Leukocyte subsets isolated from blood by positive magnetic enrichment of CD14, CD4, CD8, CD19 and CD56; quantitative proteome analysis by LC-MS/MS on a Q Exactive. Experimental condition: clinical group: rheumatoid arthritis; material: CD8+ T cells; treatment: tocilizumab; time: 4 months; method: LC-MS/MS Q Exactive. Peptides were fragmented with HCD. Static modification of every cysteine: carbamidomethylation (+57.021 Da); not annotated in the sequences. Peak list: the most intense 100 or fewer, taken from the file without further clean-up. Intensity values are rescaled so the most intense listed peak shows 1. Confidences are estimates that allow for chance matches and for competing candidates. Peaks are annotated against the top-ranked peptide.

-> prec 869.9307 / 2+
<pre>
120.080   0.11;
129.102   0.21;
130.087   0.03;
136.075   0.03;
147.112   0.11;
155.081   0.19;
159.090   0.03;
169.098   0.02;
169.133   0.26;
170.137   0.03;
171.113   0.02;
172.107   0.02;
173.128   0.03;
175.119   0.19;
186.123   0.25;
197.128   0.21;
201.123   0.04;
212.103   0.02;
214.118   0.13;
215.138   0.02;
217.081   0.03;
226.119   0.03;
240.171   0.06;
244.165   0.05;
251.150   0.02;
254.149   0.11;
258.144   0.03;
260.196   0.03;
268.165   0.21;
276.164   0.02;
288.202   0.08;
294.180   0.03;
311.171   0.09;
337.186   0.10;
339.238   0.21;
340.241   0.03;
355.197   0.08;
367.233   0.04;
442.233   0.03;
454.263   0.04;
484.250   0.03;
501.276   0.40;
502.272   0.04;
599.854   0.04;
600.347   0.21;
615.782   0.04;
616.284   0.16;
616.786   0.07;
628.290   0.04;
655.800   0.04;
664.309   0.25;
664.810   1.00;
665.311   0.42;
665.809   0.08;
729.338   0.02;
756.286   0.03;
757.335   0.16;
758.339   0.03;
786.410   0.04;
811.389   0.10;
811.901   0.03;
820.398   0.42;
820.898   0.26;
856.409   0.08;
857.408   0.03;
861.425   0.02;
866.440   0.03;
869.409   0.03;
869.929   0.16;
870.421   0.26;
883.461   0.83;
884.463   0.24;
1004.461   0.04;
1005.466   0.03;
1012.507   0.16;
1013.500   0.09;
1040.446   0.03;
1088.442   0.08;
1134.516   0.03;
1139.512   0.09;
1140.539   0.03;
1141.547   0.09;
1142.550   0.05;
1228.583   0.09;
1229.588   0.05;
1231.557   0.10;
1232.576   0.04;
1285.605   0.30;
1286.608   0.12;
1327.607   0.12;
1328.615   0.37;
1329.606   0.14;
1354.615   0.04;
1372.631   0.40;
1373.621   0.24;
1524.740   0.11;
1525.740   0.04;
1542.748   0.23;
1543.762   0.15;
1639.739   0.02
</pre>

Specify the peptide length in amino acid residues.
It contains 17 residues.

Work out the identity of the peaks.
175.119 [y1+]; 276.164 [y2+]; 501.276 [y4+]; 600.347 [y5+]; 786.410 [y7+]; 883.461 [y8+]; 442.233 [y8++]; 1012.507 [y9+]; 1141.547 [y10+]; 1228.583 [y11+]; 1285.605 [y12+]; 1372.631 [y13+]; 1542.748 [y15+]; 820.398 [y16++]; 197.128 [b2+]; 254.149 [b3+]; 367.233 [b4+]; 454.263 [b5+]; 856.409 [b9+]; 1139.512 [b12+]; 484.250 [y4-NH3+]; 866.440 [y8-NH3+]; 1354.615 [y13-H2O+]; 1524.740 [y15-H2O+]; 811.389 [y16-H2O++]; 169.133 [a2+]; 339.238 [a4+]; 861.425 [prec-NH3++]; 869.929 [prec++]; 155.081 [internal PG]; 171.113 [internal GL]; 173.128 [internal LS-CO]; 201.123 [internal LS]; 217.081 [internal SE]; 226.119 [internal PQ]; 258.144 [internal GLS]; 268.165 [internal PGL]; 355.197 [internal PGLS]; 170.137 [a2+ M+1]; 340.241 [a4+ M+1]; 820.898 [y16++ M+1]; 857.408 [b9+ M+1]; 884.463 [y8+ M+1]; 1142.550 [y10+ M+1]; 1229.588 [y11+ M+1]; 1286.608 [y12+ M+1]; 1525.740 [y15-H2O+ M+1]; 1543.762 [y15+ M+1]

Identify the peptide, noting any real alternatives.
1) VPGLSGSEEPGEVPQTR - very high, 99%

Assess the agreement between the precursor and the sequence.
Against the calculated m/z of 869.9339, the error is -3.7 ppm.

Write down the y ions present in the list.
y1, y2, y4, y5, y7, y8, y9, y10, y11, y12, y13, y15 and y16.